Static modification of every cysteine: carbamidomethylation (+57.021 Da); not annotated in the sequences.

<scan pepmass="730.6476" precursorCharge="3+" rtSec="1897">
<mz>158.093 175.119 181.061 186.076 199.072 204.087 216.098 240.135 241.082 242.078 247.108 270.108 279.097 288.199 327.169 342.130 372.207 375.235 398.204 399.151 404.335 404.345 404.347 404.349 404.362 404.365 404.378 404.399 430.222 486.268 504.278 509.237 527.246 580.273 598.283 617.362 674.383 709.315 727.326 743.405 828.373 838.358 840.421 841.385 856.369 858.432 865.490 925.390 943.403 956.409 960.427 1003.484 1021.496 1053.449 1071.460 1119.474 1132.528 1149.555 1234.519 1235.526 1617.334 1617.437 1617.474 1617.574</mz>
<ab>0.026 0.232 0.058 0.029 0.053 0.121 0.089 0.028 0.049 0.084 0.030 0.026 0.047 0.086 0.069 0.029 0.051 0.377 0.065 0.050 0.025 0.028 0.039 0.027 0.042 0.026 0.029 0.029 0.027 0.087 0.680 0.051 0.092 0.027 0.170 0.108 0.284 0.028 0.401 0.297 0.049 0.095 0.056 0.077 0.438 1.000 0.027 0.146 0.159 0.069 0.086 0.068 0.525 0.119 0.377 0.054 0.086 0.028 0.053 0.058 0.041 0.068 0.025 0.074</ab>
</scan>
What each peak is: {"175.119": "y1", "375.235": "y3", "504.278": "y4", "617.362": "y5", "674.383": "y6", "841.385": "y7", "956.409": "y8", "1119.474": "y9", "398.204": "b4", "527.246": "b5", "598.283": "b6", "727.326": "b7", "856.369": "b8", "943.403": "b9", "1071.460": "b10", "1234.519": "b11", "158.093": "y1-NH3", "486.268": "y4-H2O", "743.405": "y7-H3PO4", "372.207": "y7-H3PO4++", "858.432": "y8-H3PO4", "1021.496": "y9-H3PO4", "1149.555": "y10-H3PO4", "509.237": "b5-H2O", "580.273": "b6-H2O", "709.315": "b7-H2O", "838.358": "b8-H2O", "925.390": "b9-H2O", "1053.449": "b10-H2O", "828.373": "a8", "216.098": "internal SQ", "270.108": "internal GPD", "279.097": "internal YD", "342.130": "internal PDE", "399.151": "internal GPDE", "1235.526": "b11 isotope"}
Rank 1: KGPDEAEESQYDS[Phospho]GIESLR
Probability: 99%
Other contenders: -
PTMs: phosphorylation on S13
Elemental formula: C87H137N24O40P
Calculated mass: 2188.9162 Da
Matched intensity: 82%
Bonds covered: 14 of 18
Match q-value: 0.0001
Residues whose order the peaks leave open: K1-D4, S17-L18

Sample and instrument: The biological source of the sample is Homo sapiens. Sample conditions: strain: U2OS expressing HA-RelA; material: HA-RelA immunoprecipitate from cell lysate; genotype: stable HA-RelA expression; extract: TiO2 phosphopeptide enrichment; medium: DMEM with 10% fetal bovine serum. The proteins underwent trypsin digestion. Fragment spectra were generated by CID and measured on Q Exactive HF.